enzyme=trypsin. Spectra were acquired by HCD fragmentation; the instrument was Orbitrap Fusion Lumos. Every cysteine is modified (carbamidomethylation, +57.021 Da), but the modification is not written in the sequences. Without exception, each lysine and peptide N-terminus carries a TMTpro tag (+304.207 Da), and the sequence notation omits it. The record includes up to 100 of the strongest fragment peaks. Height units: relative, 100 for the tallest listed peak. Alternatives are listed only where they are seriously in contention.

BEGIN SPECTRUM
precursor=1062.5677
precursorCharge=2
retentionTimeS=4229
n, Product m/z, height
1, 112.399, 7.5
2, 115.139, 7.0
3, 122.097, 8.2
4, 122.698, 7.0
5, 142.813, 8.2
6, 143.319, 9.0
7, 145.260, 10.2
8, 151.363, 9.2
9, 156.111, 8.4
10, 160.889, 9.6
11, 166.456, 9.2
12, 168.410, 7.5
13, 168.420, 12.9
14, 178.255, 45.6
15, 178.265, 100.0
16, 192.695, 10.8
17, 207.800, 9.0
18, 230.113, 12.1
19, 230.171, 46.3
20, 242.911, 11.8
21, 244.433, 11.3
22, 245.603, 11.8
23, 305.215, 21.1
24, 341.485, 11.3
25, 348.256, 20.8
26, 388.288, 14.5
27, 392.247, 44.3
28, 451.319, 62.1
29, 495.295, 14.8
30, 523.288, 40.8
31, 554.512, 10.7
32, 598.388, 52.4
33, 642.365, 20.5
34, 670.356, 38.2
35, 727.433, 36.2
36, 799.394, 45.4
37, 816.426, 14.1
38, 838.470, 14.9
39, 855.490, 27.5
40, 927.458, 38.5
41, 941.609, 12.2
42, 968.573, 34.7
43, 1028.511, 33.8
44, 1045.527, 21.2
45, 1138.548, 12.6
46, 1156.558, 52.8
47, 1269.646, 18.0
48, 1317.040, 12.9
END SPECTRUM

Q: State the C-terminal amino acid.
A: That is lysine (K).

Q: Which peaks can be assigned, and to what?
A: 451.319 y_1 +K; 598.388 y_2 +F; 727.433 y_3 +E; 855.490 y_4 +Q; 968.573 y_5 +I; 392.247 b_1 +S; 523.288 b_2 +M; 670.356 b_3 +F; 799.394 b_4 +E; 927.458 b_5 +Q; 1028.511 b_6 +T; 1156.558 b_7 +Q; 1269.646 b_8 +I; 838.470 y_4-NH3; 1138.548 b_7-H2O; 495.295 a_2; 642.365 a_3; 230.113 int(QT); 305.215 intact tag

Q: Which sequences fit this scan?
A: SMFEQTQIQEFK
Match confidence: 99%

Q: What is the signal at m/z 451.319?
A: The identity of the m/z 451.319 peak is y_1: the last residue (K), charge 1+.

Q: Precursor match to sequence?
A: By calculation the m/z is 1062.5682, which means an error of -0.5 ppm.

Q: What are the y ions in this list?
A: y1, y2, y3, y4 and y5.